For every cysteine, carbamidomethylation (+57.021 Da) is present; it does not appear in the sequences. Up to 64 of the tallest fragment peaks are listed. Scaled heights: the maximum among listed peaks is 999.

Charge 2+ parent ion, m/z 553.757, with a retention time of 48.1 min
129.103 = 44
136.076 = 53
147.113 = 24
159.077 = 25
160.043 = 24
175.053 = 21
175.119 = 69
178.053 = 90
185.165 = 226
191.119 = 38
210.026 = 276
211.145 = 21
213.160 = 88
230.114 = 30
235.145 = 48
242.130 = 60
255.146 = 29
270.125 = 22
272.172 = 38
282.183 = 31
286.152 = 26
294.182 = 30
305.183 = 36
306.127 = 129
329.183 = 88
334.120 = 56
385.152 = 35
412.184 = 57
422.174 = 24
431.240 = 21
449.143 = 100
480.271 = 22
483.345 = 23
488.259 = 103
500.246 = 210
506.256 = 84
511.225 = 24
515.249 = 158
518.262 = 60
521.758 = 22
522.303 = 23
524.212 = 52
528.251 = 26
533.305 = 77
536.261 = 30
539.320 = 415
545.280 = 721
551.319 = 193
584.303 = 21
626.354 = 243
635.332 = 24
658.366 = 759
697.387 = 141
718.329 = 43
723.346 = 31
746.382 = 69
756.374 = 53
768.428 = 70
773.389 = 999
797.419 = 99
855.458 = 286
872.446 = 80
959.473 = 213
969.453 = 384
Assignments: 175.12 = y1+, 431.24 = y3+, 488.26 = y4+, 545.28 = y5+, 658.37 = y6+, 773.39 = y7+, 959.47 = y8+, 334.12 = b2+, 286.15 = y2-NH3+, 528.25 = y5-NH3+, 756.37 = y7-NH3+, 270.13 = b2-CH4SO+, 385.15 = b3-CH4SO+, 306.13 = a2+, 521.76 = precursor-CH4SO++
Assignment: M[+15.9949]WDLGGQQR
Est. probability: 99%
Formula: C46H71N15O15S
Monoisotopic mass: 1105.4975 Da
Bond coverage: 7 of 8
Protein match: Uncharacterized protein (CHLRE_17g708250v5, A8IR89)
Protein's organism: Chlamydomonas reinhardtii

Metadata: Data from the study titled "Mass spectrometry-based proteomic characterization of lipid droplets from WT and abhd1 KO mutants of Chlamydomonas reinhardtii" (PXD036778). The sample derives from Chlamydomonas reinhardtii. Conditions of this sample: material: isolated lipid droplets; treatment: nitrogen starvation; genotype: abhd1-1 knockout. The peptides come from proteins digested with trypsin. Instrument for these spectra: Q Exactive HF.